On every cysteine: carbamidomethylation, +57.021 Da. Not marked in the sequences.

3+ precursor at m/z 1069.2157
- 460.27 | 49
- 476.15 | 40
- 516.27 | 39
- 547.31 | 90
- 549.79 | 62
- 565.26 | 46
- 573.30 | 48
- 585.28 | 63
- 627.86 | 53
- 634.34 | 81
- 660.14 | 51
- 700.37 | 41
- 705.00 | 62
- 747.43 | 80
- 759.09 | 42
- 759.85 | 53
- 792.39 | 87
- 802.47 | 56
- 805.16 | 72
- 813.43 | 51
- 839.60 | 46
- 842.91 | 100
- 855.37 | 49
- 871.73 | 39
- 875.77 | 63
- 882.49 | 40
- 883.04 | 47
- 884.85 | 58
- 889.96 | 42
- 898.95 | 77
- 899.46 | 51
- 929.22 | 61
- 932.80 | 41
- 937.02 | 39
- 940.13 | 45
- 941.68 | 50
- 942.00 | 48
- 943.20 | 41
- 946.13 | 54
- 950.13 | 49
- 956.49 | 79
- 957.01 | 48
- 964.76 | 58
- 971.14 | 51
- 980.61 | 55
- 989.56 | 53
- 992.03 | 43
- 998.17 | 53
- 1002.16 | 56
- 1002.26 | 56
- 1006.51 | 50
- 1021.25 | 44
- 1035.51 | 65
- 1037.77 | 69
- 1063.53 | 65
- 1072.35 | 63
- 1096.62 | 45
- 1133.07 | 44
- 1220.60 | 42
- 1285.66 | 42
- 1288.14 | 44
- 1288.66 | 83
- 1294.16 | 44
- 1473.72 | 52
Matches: {"VFLPSHSLDTVSPSDTLLCFELLSSELAK": "90%"}
Theoretical neutral mass: 3204.6264 Da; Mass error: -0.4 ppm; Share of listed intensity explained: 16%; Cleavages seen: 7 of 28; Protein's organism: Homo sapiens
Ion assignments: y4 460.27; y5 547.31; y6 634.34; y7 747.43; y9 989.56; b17++ 898.95; b19++ 1035.51; p-NH3+++ 1063.53

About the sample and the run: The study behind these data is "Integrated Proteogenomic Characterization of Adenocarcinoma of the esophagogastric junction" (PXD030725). Source species: Homo sapiens. The sample: material: esophagogastric junction tissue. Digestion was done with trypsin. Measurements were performed with autoflex as the instrument.